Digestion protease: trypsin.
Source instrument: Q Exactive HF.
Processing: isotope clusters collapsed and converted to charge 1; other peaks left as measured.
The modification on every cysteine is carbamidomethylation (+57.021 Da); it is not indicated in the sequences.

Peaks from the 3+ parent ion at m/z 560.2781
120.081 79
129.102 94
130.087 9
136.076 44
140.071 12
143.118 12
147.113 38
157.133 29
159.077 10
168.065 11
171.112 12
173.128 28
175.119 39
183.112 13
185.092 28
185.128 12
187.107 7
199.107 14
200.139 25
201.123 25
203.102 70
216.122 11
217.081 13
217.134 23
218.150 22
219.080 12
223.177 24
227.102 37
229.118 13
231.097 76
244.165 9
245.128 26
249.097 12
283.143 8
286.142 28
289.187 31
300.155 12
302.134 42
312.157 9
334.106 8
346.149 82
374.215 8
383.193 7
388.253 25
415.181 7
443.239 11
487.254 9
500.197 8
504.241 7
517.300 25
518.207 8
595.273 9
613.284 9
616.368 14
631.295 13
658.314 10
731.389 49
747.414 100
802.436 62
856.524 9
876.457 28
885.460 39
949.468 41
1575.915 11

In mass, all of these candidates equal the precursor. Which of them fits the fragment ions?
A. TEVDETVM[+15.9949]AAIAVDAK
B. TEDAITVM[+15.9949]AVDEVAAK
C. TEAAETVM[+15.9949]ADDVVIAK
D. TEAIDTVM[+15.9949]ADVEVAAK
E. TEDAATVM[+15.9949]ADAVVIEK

D fits best. b and y ions matched in the spectrum: 4 for A, 10 for B, 4 for C, 12 for D and 2 for E.

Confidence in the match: 99%
Fragment ions: {"y1": 147.113, "y2": 218.150, "y3": 289.187, "y4": 388.253, "y5": 517.300, "y6": 616.368, "y7": 731.389, "y8": 802.436, "y9": 949.468, "b2": 231.097, "b3": 302.134, "b6": 631.295, "y1-H2O": 129.102, "y1-NH3": 130.087, "y2-H2O": 200.139, "y2-NH3": 201.123, "b6-H2O": 613.284, "a2": 203.102, "internal ADV": 286.142, "internal AID": 300.155, "internal M[+15.9949]AD": 334.106, "internal ADVE": 415.181}